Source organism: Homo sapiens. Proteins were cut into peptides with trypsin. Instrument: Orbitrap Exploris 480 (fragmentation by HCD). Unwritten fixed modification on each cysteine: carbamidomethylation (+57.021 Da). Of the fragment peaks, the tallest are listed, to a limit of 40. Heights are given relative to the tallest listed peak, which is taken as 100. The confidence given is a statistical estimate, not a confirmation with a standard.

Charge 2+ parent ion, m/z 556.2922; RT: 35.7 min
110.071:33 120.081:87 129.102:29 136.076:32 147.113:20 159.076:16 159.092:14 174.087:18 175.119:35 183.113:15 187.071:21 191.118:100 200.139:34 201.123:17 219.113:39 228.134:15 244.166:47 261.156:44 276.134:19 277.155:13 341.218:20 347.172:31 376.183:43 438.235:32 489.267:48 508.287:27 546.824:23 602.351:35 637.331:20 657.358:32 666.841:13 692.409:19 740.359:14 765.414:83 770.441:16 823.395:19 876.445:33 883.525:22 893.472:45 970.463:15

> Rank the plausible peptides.
AFQYIIDNK (0.99)

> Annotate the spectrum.
191.12 -> a2 | 120.08 -> imm F | 765.41 -> y6 | 489.27 -> y4 | 893.47 -> y7 | 261.16 -> y2 | 376.18 -> y3 | 219.11 -> b2 | 602.35 -> y5 | 876.45 -> y7-NH3 | 438.24 -> y7-H2O²⁺ | 136.08 -> imm Y | 347.17 -> b3 | 129.10 -> y1-H2O | 147.11 -> y1 | 276.13 -> internal FQ | 277.16 -> internal YI

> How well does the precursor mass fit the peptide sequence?
The m/z calculates to 556.2928, so the error is -1.0 ppm.

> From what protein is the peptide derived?
Cathepsin S (CTSS, P25774), residues 188 to 196.